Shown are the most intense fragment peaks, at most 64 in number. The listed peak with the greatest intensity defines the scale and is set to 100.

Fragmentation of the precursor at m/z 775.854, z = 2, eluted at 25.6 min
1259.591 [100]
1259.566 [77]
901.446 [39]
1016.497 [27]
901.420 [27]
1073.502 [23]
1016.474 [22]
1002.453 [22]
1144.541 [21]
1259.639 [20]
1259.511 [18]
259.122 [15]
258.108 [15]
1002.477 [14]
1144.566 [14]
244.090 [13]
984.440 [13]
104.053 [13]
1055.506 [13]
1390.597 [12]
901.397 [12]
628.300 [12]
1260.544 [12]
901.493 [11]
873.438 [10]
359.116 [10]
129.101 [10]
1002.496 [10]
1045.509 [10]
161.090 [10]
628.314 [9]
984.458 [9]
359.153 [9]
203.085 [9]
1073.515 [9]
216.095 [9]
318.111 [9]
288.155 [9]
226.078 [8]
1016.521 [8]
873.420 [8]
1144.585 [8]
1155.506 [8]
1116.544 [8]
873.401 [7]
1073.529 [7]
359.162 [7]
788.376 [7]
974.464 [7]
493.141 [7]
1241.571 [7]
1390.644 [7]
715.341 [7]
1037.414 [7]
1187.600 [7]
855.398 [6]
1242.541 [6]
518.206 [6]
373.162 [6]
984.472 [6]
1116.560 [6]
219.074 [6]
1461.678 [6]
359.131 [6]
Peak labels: 104.053 imm M, 161.090 y2+, 216.095 a2+, 226.078 b2-H2O+, 244.090 b2+, 258.108 int(AAD), 318.111 int(ADM), 359.116 b3+, 359.153 int(TAAD), 628.300 b5+, 715.341 b6+, 873.420 a7+, 901.420 b7+, 974.464 a8+, 984.458 b8-H2O+, 1002.453 b8+, 1045.509 a9+, 1055.506 b9-H2O+, 1073.502 b9+, 1116.544 a10+, 1144.541 b10+, 1241.571 b11-H2O+, 1242.541 b11-NH3+, 1259.566 b11+, 1390.597 b12+, 1461.678 b13+
Best match: NEDLRSWTAADMAA, 0.99
Modifications: none
Bond coverage: 11 of 13
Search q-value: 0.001
Observed mass: 1549.693 Da

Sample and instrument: organism=Homo sapiens. Recorded for this sample: run type: fraction series; strain: IHW09100; material: HLA-homozygous B lymphoblastoid cells; medium: RPMI with 15% fetal bovine serum and sodium pyruvate; extract: HLA-DQ-bound peptides (SPVL3 antibody affinity eluate); fraction: RP-HPLC fraction 22. The peptides were analyzed without enzymatic digestion. Instrument = TripleTOF 5600.